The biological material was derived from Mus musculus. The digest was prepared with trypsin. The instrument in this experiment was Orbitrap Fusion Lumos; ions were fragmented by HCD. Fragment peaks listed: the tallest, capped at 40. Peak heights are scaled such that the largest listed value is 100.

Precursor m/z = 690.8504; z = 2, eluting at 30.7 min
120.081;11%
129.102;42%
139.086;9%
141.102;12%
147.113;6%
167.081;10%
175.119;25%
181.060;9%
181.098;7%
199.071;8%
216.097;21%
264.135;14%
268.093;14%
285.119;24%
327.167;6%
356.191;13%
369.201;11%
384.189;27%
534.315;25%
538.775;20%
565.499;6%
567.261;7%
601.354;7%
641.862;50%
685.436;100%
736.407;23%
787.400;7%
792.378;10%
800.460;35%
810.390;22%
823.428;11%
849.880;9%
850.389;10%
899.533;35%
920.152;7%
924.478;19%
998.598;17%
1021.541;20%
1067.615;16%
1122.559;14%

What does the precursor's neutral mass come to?
1379.686 Da = 2 × (m/z − 1.00728).

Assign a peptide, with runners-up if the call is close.
  SQS[+79.9663]VVDPTALKR - 0.99

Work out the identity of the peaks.
  175.119 y1
  199.071 b2-NH3
  216.097 b2
  285.119 b3-H3PO4
  384.189 b4-H3PO4
  534.315 y10-H3PO4²⁺
  641.862 prec-H3PO4²⁺
  685.436 y6
  800.460 y7
  899.533 y8
  998.598 y9
  1067.615 y10-H3PO4